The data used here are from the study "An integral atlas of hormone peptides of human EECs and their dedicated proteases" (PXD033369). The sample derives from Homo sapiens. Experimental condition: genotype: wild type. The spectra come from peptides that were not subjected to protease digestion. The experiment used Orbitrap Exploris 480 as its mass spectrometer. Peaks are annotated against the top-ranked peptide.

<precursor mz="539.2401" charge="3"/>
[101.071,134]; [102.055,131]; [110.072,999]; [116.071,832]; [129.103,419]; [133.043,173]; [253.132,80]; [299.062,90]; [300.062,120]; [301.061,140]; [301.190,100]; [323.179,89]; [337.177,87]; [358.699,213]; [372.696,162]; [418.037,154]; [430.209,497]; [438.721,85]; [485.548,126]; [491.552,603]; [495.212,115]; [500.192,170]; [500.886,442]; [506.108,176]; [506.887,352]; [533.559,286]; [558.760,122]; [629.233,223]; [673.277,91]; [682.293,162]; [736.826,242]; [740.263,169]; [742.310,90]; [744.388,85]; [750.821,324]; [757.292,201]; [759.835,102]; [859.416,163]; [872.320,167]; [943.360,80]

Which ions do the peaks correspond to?
101.07  immonium Q
102.06  immonium E
110.07  immonium H
116.07  y1+
133.04  immonium C(cam)
253.13  y2+
337.18  b5++
372.70  b6++
430.21  b7++
500.19  y4+
533.56  parent-NH3+++
558.76  b9++
629.23  y5+
682.29  b11++
740.26  y6-NH3+
742.31  b12-NH3++
744.39  b6+
750.82  b12++
757.29  y6+
859.42  b7+
872.32  y7+
943.36  y8+

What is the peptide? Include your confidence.
DRKLC[+57.0215]ADQEC[+57.0215]SHP - 99%

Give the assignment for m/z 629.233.
The peak at m/z 629.233 is y5+: the last 5 residues (ECSHP), charge 1+.

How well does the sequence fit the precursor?
That is an error of +6.5 ppm, since the calculated m/z is 539.2366.

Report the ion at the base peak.
For m/z 110.072, the assignment is immonium H: the immonium ion of histidine.

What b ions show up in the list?
b5, b6, b7, b9, b11 and b12.